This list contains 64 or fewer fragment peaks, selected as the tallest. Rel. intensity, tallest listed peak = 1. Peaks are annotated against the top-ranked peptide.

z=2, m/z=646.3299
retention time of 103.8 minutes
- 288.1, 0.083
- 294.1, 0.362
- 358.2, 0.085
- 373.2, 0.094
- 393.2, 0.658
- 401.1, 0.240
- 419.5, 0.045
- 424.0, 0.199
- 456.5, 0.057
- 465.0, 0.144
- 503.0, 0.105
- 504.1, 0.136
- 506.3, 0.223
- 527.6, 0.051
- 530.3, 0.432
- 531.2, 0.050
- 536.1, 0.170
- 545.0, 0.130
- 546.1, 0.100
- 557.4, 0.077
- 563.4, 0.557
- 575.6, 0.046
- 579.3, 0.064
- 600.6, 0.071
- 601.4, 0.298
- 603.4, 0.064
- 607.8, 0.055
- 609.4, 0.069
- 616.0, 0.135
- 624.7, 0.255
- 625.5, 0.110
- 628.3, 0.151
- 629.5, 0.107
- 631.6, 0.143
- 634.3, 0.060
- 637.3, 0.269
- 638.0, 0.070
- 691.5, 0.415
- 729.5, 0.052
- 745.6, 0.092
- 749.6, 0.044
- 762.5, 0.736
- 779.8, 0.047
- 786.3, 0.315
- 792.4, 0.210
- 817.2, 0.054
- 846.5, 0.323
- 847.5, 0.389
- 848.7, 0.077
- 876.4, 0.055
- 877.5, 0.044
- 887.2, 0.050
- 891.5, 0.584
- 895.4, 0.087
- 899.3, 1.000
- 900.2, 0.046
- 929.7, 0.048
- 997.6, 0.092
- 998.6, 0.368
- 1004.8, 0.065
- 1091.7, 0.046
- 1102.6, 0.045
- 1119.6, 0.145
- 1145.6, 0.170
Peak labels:
- 288.1: b2
- 294.1: y2
- 373.2: a3
- 393.2: y3
- 401.1: b3
- 503.0: y9(2+)
- 506.3: y4
- 530.3: b4
- 531.2: b4 iso1
- 563.4: y5
- 601.4: b5
- 637.3: precursor-18(2+)
- 691.5: y6
- 729.5: b6
- 762.5: y7
- 786.3: b7
- 891.5: y8
- 899.3: b8
- 900.2: b8 iso1
- 998.6: b9
- 1102.6: y10-17
- 1119.6: y10
- 1145.6: b10
Matches:
1) [+43.0058]-EDLEAQGIVFK	fairly high
Modified residues: carbamylation on the N-terminus | Bond coverage: 10 of 10 | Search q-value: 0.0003 | Order taken from the database: none

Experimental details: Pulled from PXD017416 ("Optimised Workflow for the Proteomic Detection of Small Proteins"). Species sampled: Bacillus subtilis subsp. subtilis str. 168. Recorded for this sample: strain: 168 trp+; material: cells; extract: Lys-C digest; method: LTQ Orbitrap Elite, CID. Dissociation method: CID. Fragment masses are of low resolution, good to about 0.5 m/z.